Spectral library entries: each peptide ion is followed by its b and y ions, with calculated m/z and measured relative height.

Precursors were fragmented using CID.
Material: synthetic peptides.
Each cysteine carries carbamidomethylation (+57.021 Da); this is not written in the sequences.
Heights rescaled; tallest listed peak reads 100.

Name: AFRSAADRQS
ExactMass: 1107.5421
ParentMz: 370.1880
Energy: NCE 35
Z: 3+
mz: [288.640, 505.237, 445.726, 253.122, 502.257, 302.664, 576.274, 519.260, 533.283, 267.145, 360.177, 390.210, 438.228, 375.214, 462.246, 219.113, 604.320, 324.159, 231.627, 234.108, 106.050, 188.111, 647.311, 719.347, 734.343, 875.448]
y: [100, 99, 92, 78, 67, 60, 55, 54, 54, 48, 22, 19, 15, 14, 12, 11, 8, 4, 4, 2, 2, 1, 1, 1, 1, 1]
assignment: ["y5++", "y4+", "y8++", "y4++", "b9++", "b6++", "y5+", "y9++", "b5+", "b5++", "b7++", "y3+", "b8++", "b3+", "b4+", "b2+", "b6+", "y6++", "b4++", "y2+", "y1+", "b3++", "y6+", "b7+", "y7+", "b8+"]

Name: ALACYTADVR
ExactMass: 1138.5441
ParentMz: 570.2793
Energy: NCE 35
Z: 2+
mz: [561.299, 478.219, 724.362, 955.430, 884.393, 274.187, 866.371, 460.251, 442.700, 389.214, 416.196, 185.128, 256.166, 680.307, 534.761, 965.440, 751.344, 579.260, 175.119, 362.685, 281.153, 1068.514]
y: [100, 96, 86, 75, 55, 50, 35, 26, 21, 17, 16, 15, 13, 11, 11, 11, 8, 8, 7, 1, 1, 1]
assignment: ["y5+", "y8++", "y6+", "y8+", "y7+", "y2+", "b8+", "y4+", "y7++", "y3+", "b4+", "b2+", "b3+", "b6+", "y9++", "b9+", "b7+", "b5+", "y1+", "y6++", "y5++", "y9+"]

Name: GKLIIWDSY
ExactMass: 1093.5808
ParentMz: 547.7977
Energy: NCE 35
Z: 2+
mz: [525.376, 570.219, 412.292, 683.304, 711.455, 384.140, 913.514, 826.482, 269.113, 182.081, 909.472, 796.388, 299.208, 186.124, 457.261, 519.287, 356.231, 263.192]
y: [100, 65, 63, 57, 50, 25, 17, 12, 12, 11, 5, 4, 3, 3, 3, 1, 1, 1]
assignment: ["b5+", "y4+", "b4+", "y5+", "b6+", "y3+", "b8+", "b7+", "y2+", "y1+", "y7+", "y6+", "b3+", "b2+", "b8++", "y8++", "b6++", "b5++"]

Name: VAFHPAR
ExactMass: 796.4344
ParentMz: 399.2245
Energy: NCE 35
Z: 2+
mz: [314.172, 343.209, 349.690, 480.268, 627.336, 455.240, 240.638, 171.113, 175.119, 318.181, 698.373, 623.330, 312.169, 246.156, 276.650, 552.293, 228.124]
y: [100, 79, 37, 37, 33, 25, 24, 10, 10, 5, 4, 4, 3, 2, 1, 1, 1]
assignment: ["y5++", "y3+", "y6++", "y4+", "y5+", "b4+", "y4++", "b2+", "y1+", "b3+", "y6+", "b6+", "b6++", "y2+", "b5++", "b5+", "b4++"]

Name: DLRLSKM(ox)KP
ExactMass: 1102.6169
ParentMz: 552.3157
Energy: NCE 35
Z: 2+
mz: [494.784, 494.802, 875.513, 229.118, 360.210, 438.260, 244.166, 498.303, 519.296, 713.430, 719.412, 385.219, 860.466, 606.328, 430.737, 391.201, 988.561, 988.597, 585.336, 357.219, 293.171, 260.152]
y: [100, 100, 42, 26, 18, 18, 17, 4, 3, 2, 2, 1, 1, 1, 1, 1, 1, 1, 1, 1, 1, 1]
assignment: ["b8++", "y8++", "y7+", "b2+", "y6++", "y7++", "y2+", "b4+", "y4+", "b6+", "y6+", "b3+", "b7+", "y5+", "b7++", "y3+", "b8+", "y8+", "b5+", "b6++", "b5++", "y4++"]

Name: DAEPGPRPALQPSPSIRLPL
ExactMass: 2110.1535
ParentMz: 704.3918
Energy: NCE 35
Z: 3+
mz: [694.917, 942.010, 990.537, 898.531, 566.791, 567.241, 885.468, 490.300, 979.594, 611.424, 658.833, 795.509, 998.571, 1132.575, 646.390, 820.395, 850.004, 807.418, 229.155, 502.762, 821.494, 963.052, 398.258, 882.541, 615.317, 498.340, 554.330, 698.456, 470.188, 723.342, 1004.516, 342.239, 316.114, 413.167, 362.175, 1107.652, 750.876, 306.216, 1316.659, 1220.736, 1229.627, 707.360, 446.220]
y: [100, 93, 85, 81, 70, 70, 50, 41, 32, 32, 29, 28, 27, 21, 20, 19, 18, 18, 17, 17, 14, 14, 13, 13, 12, 10, 10, 10, 8, 7, 7, 6, 6, 3, 3, 2, 2, 1, 1, 1, 1, 1, 1]
assignment: ["y13++", "b18++", "b19++", "y17++", "b11++", "b6+", "b17++", "y9++", "y9+", "y5+", "b13++", "y7+", "y19++", "b11+", "y12++", "b8+", "y16++", "b16++", "y2+", "b10++", "y15++", "y18++", "y7++", "y8+", "b12++", "y4+", "y10++", "y6+", "b5+", "b7+", "b10+", "y3+", "b3+", "b4+", "b7++", "y10+", "b15++", "y5++", "b13+", "y11+", "b12+", "b14++", "b9++"]

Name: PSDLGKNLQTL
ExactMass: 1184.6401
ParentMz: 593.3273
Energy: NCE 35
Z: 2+
mz: [953.505, 527.780, 773.452, 300.119, 413.203, 413.227, 233.150, 825.446, 477.256, 886.536, 1001.563, 470.225, 716.430, 1088.595, 361.208, 598.320, 185.092, 712.362, 501.285, 474.292, 1054.553, 544.801, 443.771, 387.229, 588.335]
y: [100, 91, 75, 56, 55, 55, 43, 37, 36, 31, 25, 16, 13, 12, 11, 8, 7, 7, 6, 4, 3, 3, 1, 1, 1]
assignment: ["b9+", "b10++", "y7+", "b3+", "b4+", "b8++", "y2+", "b8+", "b9++", "y8+", "y9+", "b5+", "y6+", "y10+", "y3+", "b6+", "b2+", "b7+", "y9++", "y4+", "b10+", "y10++", "y8++", "y7++", "y5+"]

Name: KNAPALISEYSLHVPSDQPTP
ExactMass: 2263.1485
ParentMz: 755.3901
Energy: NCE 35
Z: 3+
mz: [975.994, 976.000, 1075.050, 911.970, 762.414, 712.880, 741.341, 314.171, 314.182, 854.457, 810.941, 708.440, 1024.526, 644.289, 644.351, 924.515, 1068.534, 587.809, 735.349, 840.410, 442.230, 595.356, 557.257, 589.296, 1287.694, 1087.578, 795.472, 1523.822, 545.780, 1090.553, 482.272, 835.407, 1822.933, 298.182, 1177.585, 411.235, 1011.513, 489.238, 398.240, 1174.610, 243.145, 217.118, 354.724, 462.761, 1556.723]
y: [100, 100, 68, 20, 13, 11, 7, 5, 5, 4, 3, 2, 2, 2, 2, 1, 1, 1, 1, 1, 1, 1, 1, 1, 1, 1, 1, 1, 1, 1, 1, 1, 1, 1, 1, 1, 1, 1, 1, 1, 1, 1, 1, 1, 1]
assignment: ["y18++", "b18++", "b20++", "b17++", "b14++", "b13++", "y7+", "y3+", "b3+", "b16++", "b15++", "b7+", "b19++", "y6+", "b12++", "b9+", "y20++", "b11++", "y13++", "y8+", "y4+", "b6+", "y5+", "y11++", "b12+", "b10+", "b8+", "b14+", "y10++", "y10+", "b5+", "y15++", "b17+", "b6++", "y11+", "b4+", "y19++", "y9++", "b8++", "b11+", "b2+", "y2+", "b7++", "b9++", "y14+"]

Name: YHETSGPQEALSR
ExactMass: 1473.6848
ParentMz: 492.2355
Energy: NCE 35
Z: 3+
mz: [550.736, 515.217, 450.696, 575.315, 375.235, 446.272, 607.278, 675.273, 400.717, 262.151, 429.227, 618.252, 650.794, 386.667, 703.373, 900.385, 531.220, 430.172, 472.743, 301.130, 175.119, 288.161, 523.267, 587.789, 338.140, 772.326, 1100.464, 800.426, 223.640, 1029.427, 188.121, 857.448, 656.318, 352.190, 309.630, 266.114]
y: [100, 79, 79, 69, 62, 61, 36, 33, 32, 25, 12, 11, 11, 10, 8, 8, 6, 4, 4, 3, 3, 3, 2, 1, 1, 1, 1, 1, 1, 1, 1, 1, 1, 1, 1, 1]
assignment: ["b10++", "b9++", "b8++", "y5+", "y3+", "y4+", "b11++", "b6+", "y7++", "y2+", "y8++", "b5+", "b12++", "b7++", "y6+", "b8+", "b4+", "b3+", "y9++", "b2+", "y1+", "y5++", "y10++", "y11++", "b6++", "b7+", "b10+", "y7+", "y4++", "b9+", "y3++", "y8+", "y12++", "y6++", "b5++", "b4++"]

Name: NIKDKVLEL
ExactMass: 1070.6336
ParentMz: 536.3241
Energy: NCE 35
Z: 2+
mz: [844.514, 470.777, 811.504, 716.419, 479.303, 422.761, 471.256, 228.134, 698.420, 601.392, 374.229, 261.145, 406.255, 599.351, 940.546, 356.229, 473.297, 349.713, 957.598, 300.179, 236.132, 301.200]
y: [100, 72, 43, 42, 41, 34, 34, 23, 22, 10, 8, 8, 7, 6, 6, 5, 2, 1, 1, 1, 1, 1]
assignment: ["y7+", "b8++", "b7+", "y6+", "y8++", "y7++", "b4+", "b2+", "b6+", "y5+", "y3+", "y2+", "b7++", "b5+", "b8+", "b3+", "y4+", "b6++", "y8+", "b5++", "b4++", "y5++"]

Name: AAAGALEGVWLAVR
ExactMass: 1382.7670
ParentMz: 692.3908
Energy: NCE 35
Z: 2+
mz: [800.478, 644.388, 929.520, 584.304, 1042.604, 740.394, 458.309, 345.224, 1110.594, 1039.557, 926.473, 455.261, 274.187, 621.354, 743.456, 1209.663, 342.177, 585.835, 641.325, 1170.663, 1113.641, 271.140, 557.324, 521.806, 1241.700, 656.872, 214.119, 465.264]
y: [100, 74, 74, 42, 42, 41, 37, 32, 29, 29, 25, 23, 23, 22, 17, 16, 15, 14, 10, 7, 6, 5, 2, 1, 1, 1, 1, 1]
assignment: ["y7+", "y5+", "y8+", "b7+", "y9+", "b9+", "y4+", "y3+", "b12+", "b11+", "b10+", "b6+", "y2+", "y12++", "y6+", "b13+", "b5+", "y11++", "b8+", "y11+", "y10+", "b4+", "y10++", "y9++", "y12+", "y13++", "b3+", "y8++"]